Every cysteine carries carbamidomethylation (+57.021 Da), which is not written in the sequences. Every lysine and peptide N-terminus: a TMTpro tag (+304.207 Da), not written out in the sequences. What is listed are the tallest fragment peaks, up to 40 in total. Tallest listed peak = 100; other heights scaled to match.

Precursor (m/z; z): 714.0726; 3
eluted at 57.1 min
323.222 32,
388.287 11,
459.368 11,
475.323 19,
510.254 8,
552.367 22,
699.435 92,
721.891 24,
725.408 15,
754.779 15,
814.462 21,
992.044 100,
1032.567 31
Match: AVSYRQVAFDFTK - 0.99
PTMs: only the fixed ones
Formula: C87[13C]14H156N20[15N]4O26
Intensity explained: 50%
Protein: Phosphatidylinositol-binding clathrin assembly protein (PICALM, Q13492)
Species: Homo sapiens
Identified fragments:
- b(2), 475.32
- y(2), 552.37
- y(3), 699.44
- b(4), 725.41
- y(4), 814.46
- y(6), 1032.57

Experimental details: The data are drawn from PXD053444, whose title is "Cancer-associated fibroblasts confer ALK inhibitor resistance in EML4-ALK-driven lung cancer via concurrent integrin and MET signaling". Sample: Homo sapiens. Recorded for this sample: run type: fraction series; extract: whole proteome (no phospho-enrichment); tmt channels: vehicle (DMSO) or ALK inhibitor (AL1), monoculture or coculture with fibroblasts, 4 replicates each; fraction: 23. Proteolytic enzyme: trypsin. Measured on Q Exactive.